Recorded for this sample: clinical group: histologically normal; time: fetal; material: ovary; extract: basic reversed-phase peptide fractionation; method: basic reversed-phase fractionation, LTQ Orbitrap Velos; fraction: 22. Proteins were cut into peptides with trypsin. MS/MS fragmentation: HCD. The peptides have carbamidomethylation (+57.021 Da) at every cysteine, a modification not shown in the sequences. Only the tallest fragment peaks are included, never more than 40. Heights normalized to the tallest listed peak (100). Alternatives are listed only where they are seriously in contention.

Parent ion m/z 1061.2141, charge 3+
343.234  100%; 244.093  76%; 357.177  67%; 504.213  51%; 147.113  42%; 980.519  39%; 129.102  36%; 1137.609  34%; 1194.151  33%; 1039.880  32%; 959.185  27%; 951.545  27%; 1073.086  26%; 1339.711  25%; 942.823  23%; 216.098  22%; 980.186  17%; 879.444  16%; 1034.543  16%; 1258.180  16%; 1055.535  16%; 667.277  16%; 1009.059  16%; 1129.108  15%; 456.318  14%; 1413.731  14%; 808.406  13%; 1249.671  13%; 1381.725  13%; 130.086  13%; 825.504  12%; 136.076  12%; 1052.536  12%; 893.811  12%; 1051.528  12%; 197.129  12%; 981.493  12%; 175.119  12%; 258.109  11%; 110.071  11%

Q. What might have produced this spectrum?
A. NELM[Oxidation]YQLEQDHDLQAILQERELLPVK [0.99]

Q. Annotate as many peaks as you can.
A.
| m/z | ion |
|---|---|
| 147.11 | y1 |
| 343.23 | y3 |
| 456.32 | y4 |
| 825.50 | y14(2+) |
| 951.55 | y16(2+) |
| 1009.06 | y17(2+) |
| 1073.09 | y18(2+) |
| 1137.61 | y19(2+) |
| 1194.15 | y20(2+) |
| 1258.18 | y21(2+) |
| 1339.71 | y22(2+) |
| 980.19 | y24(3+) |
| 244.09 | b2 |
| 357.18 | b3 |
| 504.21 | b4 |
| 667.28 | b5 |
| 129.10 | y1-18 |
| 130.09 | y1-17 |
| 1249.67 | y21-17(2+) |
| 216.10 | a2 |
| 1039.88 | precursor-64(3+) |
| 1055.54 | precursor-17(3+) |
| 197.13 | int. PV |
| 258.11 | int. EQ |
| 110.07 | imm. H |
| 136.08 | imm. Y |
| 980.52 | y24(3+) 13C |